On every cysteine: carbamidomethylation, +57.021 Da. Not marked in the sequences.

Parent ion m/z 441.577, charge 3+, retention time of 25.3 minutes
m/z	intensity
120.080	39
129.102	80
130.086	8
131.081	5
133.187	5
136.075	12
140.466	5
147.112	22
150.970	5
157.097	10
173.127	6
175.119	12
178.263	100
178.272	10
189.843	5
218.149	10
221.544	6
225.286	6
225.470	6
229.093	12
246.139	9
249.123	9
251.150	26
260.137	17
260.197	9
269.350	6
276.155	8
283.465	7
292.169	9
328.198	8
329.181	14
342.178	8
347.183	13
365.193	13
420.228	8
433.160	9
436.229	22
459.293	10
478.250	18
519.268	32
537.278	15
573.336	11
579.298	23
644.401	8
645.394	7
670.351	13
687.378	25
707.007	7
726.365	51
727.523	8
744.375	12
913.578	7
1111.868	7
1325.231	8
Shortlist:
1. HLNATVNNLQAK (99%)
Modifications: none | Calculated monoisotopic mass: 1321.7102 Da | Cleavages seen: 9 of 11
Peak annotations:
120.080	39	unknown
129.102	80	y1-H2O+
130.086	8	y1-NH3+
131.081	5	unknown
133.187	5	unknown
136.075	12	unknown
140.466	5	unknown
147.112	22	y1+
150.970	5	unknown
157.097	10	unknown
173.127	6	unknown
175.119	12	unknown
178.263	100	unknown
178.272	10	unknown
189.843	5	unknown
218.149	10	y2+
221.544	6	unknown
225.286	6	unknown
225.470	6	unknown
229.093	12	unknown
246.139	9	unknown
249.123	9	unknown
251.150	26	b2+
260.137	17	b5-H2O++
260.197	9	unknown
269.350	6	unknown
276.155	8	unknown
283.465	7	unknown
292.169	9	unknown
328.198	8	y3-H2O+
329.181	14	y3-NH3+
342.178	8	internal NNL
347.183	13	b3-H2O+
365.193	13	b3+
420.228	8	unknown
433.160	9	unknown
436.229	22	b4+
459.293	10	y4+
478.250	18	unknown
519.268	32	b5-H2O+
537.278	15	b5+
573.336	11	y5+
579.298	23	unknown
644.401	8	unknown
645.394	7	unknown
670.351	13	y6-NH3+
687.378	25	y6+
707.007	7	unknown
726.365	51	unknown
727.523	8	unknown
744.375	12	unknown
913.578	7	unknown
1111.868	7	unknown
1325.231	8	unknown

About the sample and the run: Recorded for this sample: organism: Papio (baboon). Protease used: trypsin. These are HCD spectra acquired on Orbitrap Fusion Lumos.